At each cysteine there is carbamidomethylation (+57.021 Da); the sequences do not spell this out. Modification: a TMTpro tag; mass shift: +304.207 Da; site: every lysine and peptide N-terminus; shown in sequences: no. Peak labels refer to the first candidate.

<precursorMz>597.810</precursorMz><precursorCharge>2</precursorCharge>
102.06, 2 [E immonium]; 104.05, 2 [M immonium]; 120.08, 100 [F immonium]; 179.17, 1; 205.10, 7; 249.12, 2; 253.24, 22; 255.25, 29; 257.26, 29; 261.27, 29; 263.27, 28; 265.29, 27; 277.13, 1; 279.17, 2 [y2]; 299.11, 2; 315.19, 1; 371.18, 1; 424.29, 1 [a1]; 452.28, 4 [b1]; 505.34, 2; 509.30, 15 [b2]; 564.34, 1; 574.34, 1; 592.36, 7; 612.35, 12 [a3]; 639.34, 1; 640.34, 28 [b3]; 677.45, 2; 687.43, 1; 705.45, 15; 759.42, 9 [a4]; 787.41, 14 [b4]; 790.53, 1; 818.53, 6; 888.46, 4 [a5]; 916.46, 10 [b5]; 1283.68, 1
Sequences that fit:
1. FGMFEFL | 0.95
PTMs: only the fixed ones | Molecular formula: C53[13C]7H84N8[15N]2O13S | Monoisotopic mass: 1193.6116 Da | Explained intensity: 48% | Bonds covered: 5 of 6 | Source protein: Tricarboxylate transport protein, mitochondrial (Slc25a1, A0A8C2N1N5) | Residues: 102-108 | Order not fixed by the main ion series: F6-L7

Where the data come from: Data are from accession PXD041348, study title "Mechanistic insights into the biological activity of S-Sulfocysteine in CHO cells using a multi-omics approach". Organism: Cricetulus griseus. Conditions of this sample: run type: fraction series; strain: CHO-K1 GS; material: cells; extract: tryptic peptides, high pH reversed-phase fraction; fraction: fraction 4. Enzyme used for proteolysis: trypsin. Instrument of acquisition: timsTOF Pro.